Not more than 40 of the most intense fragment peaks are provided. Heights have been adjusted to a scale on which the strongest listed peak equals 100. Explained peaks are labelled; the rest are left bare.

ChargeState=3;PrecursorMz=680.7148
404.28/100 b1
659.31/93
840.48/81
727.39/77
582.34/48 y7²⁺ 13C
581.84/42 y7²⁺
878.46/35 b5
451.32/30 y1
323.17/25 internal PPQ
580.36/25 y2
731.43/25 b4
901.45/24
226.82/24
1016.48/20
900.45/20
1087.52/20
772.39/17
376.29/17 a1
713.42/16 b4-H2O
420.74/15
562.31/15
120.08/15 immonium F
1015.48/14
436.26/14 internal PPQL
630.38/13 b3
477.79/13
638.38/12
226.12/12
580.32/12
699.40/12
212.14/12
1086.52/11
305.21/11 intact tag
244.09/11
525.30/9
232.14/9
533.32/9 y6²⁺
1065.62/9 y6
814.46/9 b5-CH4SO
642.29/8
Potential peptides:
- (tmtpro)-VPETM(ox)PPQLFEK(tmtpro) (0.99)
Modifications: a TMTpro tag on the N-terminus, oxidation on M5 and a TMTpro tag on K12
Formula: C81[13C]14H152N16[15N]4O26S
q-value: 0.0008
Observed mass: 2039.123 Da
Order not shown by the fragments: P2-E3, P7-F10
Likely interfering peptide: (tmtpro)-STSFLIADGALPSNEGR, charge 3, m/z 680.36; its peaks: 232.14 (y2); 659.31 (y6); 772.39 (y7); 840.48 (b5); 900.45 (y9); 1015.48 (y10); 1086.52 (y11)

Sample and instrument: Digestion of the proteins employed trypsin. Data were collected on Orbitrap Fusion Lumos.